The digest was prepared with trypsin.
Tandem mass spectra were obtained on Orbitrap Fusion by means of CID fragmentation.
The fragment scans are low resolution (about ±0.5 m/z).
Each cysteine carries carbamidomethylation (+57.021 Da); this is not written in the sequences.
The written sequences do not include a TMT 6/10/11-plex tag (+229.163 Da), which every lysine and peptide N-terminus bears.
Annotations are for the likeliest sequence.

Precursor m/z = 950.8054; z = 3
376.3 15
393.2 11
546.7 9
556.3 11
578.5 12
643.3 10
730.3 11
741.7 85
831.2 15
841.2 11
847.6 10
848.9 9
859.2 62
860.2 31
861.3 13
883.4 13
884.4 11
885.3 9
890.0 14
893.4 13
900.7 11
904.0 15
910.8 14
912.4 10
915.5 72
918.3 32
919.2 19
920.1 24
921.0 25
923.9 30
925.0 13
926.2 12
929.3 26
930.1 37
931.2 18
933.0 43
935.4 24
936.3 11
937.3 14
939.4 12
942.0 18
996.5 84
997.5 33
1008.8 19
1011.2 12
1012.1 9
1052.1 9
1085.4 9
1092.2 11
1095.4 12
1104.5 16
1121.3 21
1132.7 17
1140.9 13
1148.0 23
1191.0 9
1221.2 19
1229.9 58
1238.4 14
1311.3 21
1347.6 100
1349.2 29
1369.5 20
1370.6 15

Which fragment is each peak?
y1: 376.3
b1: 393.2
y7++: 546.7
b2: 556.3
b3: 643.3
b4: 730.3
y10++: 741.7
b5-H2O: 841.2
b5: 859.2
b5 isotope: 860.2
y15++: 996.5
y17++: 1104.5
y18++: 1148.0
y19++: 1229.9
b19++: 1238.4
b10: 1369.5
b10 isotope: 1370.6

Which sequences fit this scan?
{"YYSSEPQAVDFLECAEEARK": "99%"}

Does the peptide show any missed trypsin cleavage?
Missed cleavages: 1; C-terminal to R19.

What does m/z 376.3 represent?
m/z 376.3, ion y1, the last residue (K), charge 1+.